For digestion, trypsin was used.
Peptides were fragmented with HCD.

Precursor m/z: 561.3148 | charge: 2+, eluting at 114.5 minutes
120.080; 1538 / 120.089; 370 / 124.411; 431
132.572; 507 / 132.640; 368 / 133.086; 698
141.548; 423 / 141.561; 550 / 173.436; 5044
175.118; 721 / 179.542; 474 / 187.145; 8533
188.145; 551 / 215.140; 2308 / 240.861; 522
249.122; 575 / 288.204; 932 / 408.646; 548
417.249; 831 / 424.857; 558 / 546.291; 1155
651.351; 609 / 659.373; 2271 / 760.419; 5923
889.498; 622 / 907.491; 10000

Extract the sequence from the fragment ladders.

In neutral form, the 2+ precursor at m/z 561.3148 has a mass of 1120.615 Da.

Beginning at water plus a proton (19.018), read the y ions from the C-terminus:
y1 175.118: +156.100 = R
y2 288.204: +113.086 = L/I
y3 417.249: +129.045 = E
y4 546.291: +129.042 = E
y5 659.373: +113.082 = L/I
y6 760.419: +101.046 = T
y7 907.491: +147.072 = F
The last y ion falls 214.13 short of MH+, which corresponds to possibly L/I + T (order not shown)

So far the sequence reads [214.13]FTLEELR, with masses in place of the unread parts. I and L are not distinguished.

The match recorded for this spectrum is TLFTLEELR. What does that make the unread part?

The gap of 214.13 is TL, calculated 214.132.
Its calculated mass is 1120.613 Da, and the precursor gives 1120.615.

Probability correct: 0.99
Assigned peaks:
y1: 175.118
y2: 288.204
y3: 417.249
y4: 546.291
y5: 659.373
y6: 760.419
y7: 907.491
b2: 215.140
a2: 187.145
int FT: 249.122
F immonium: 120.080
a2 M+1: 188.145